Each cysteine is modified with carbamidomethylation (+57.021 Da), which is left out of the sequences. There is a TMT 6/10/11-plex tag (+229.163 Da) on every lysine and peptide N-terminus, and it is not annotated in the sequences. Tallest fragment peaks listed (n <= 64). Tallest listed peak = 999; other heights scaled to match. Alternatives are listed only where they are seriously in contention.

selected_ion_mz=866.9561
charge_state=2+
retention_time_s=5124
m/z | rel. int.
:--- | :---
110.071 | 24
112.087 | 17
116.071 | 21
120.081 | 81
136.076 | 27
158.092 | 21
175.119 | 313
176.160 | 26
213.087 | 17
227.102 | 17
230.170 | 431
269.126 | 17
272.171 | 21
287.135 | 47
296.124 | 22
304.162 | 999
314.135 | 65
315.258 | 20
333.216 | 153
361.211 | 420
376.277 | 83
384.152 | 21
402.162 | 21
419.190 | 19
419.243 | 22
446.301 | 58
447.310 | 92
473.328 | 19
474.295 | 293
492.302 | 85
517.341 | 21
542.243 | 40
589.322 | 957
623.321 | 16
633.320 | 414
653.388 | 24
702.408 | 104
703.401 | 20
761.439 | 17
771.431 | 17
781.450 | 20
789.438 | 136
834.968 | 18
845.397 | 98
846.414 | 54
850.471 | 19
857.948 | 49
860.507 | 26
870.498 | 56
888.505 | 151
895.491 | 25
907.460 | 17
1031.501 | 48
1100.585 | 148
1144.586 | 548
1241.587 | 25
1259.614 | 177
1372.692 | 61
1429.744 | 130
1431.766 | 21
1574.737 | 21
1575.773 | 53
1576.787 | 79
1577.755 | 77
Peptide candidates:
- MIN(deam)LSVPDTIDER 99%
Mods: deamidation on N3
Chemical formula: C71[13C]4H126N17[15N]O26S
Calculated mass: 1731.8916 Da
Precursor error: +3.5 ppm
Intensity explained: 85%
Observed mass: 1731.898 Da
Labelled peaks:
m/z 112.09: imm R-17
m/z 158.09: y1-17
m/z 175.12: y1
m/z 213.09: int(PD)
m/z 230.17: tag ion
m/z 287.14: y2-17
m/z 296.12: int(PDT-18)
m/z 304.16: y2
m/z 314.14: int(PDT)
m/z 333.22: a1
m/z 361.21: b1
m/z 402.16: y3-17
m/z 419.19: y3
m/z 446.30: a2
m/z 474.30: b2
m/z 542.24: int(PDTID)
m/z 589.32: b3
m/z 633.32: y5
m/z 702.41: b4
m/z 761.44: a5
m/z 771.43: b5-18
m/z 789.44: b5
m/z 845.40: y7
m/z 857.95: precursor-18(2+)
m/z 860.51: a6
m/z 870.50: b6-18
m/z 888.51: b6
m/z 1031.50: y9
m/z 1100.59: b8
m/z 1144.59: y10
m/z 1259.61: y11
m/z 1372.69: y12
m/z 1429.74: b11

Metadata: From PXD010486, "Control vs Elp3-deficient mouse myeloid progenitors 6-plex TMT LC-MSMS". Source species: Mus musculus. Sample conditions: material: bone marrow myeloid progenitor cells (Lineage- Sca1- Kit+); genotypes mixed: control (Elp3 floxed) and Elp3-deficient (Elp3 floxed vav-iCre), 3 each. The proteins were cleaved with trypsin. These spectra were measured on Q Exactive.